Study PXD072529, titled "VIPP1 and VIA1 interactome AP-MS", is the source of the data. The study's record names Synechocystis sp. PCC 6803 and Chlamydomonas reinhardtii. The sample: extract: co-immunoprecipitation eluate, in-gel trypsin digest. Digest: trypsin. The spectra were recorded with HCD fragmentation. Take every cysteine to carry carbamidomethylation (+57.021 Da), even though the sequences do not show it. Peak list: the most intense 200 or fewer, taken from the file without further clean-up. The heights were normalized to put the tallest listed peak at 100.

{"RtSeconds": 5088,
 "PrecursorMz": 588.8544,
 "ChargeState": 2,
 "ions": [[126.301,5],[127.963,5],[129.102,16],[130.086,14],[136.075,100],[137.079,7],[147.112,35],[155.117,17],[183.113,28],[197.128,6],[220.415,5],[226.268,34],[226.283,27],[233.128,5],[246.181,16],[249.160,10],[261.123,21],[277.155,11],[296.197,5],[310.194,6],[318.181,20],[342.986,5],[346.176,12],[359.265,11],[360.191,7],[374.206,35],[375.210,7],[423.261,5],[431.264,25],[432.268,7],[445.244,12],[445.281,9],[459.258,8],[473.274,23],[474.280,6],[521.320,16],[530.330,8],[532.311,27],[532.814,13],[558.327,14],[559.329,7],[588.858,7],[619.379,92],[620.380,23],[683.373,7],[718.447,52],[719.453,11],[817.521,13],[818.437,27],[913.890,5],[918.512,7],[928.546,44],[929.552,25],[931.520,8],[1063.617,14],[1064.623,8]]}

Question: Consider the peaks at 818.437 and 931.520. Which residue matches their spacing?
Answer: The gap amounts to 113.083; the matching residue is leucine or isoleucine (L/I) at residue mass 113.084.

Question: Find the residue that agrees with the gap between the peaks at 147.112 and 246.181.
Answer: The spacing comes out at 99.069. That corresponds to valine (V), residue mass 99.068.

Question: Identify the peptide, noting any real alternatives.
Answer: LYT(-18.01)VVPYLVK (fairly high)

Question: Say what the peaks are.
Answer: 147.112 (y1) | 246.181 (y2) | 359.265 (y3) | 619.379 (y5) | 310.194 (y5^2+) | 718.447 (y6) | 817.521 (y7) | 1063.617 (y9) | 532.311 (y9^2+) | 277.155 (b2) | 360.191 (b3) | 459.258 (b4) | 558.327 (b5) | 818.437 (b7) | 931.520 (b8) | 129.102 (y1-18) | 130.086 (y1-17) | 249.160 (a2) | 431.264 (a4) | 530.330 (a5) | 588.858 (parent^2+) | 155.117 (T(-18.01)V-28 internal) | 183.113 (T(-18.01)V internal) | 197.128 (VP internal) | 233.128 (PY-28 internal) | 261.123 (PY internal) | 296.197 (VVP internal) | 346.176 (YT(-18.01)V internal) | 374.206 (PYL internal) | 445.244 (YT(-18.01)VV internal) | 473.274 (VPYL internal) | 136.075 (immonium Y) | 137.079 (immonium Y isotope) | 375.210 (PYL internal isotope) | 432.268 (a4 isotope) | 474.280 (VPYL internal isotope) | 532.814 (y9^2+ isotope) | 559.329 (b5 isotope) | 620.380 (y5 isotope) | 719.453 (y6 isotope) | 1064.623 (y9 isotope)

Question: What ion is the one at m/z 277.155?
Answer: m/z 277.155 = b2; the first 2 residues (LY), charge 1+.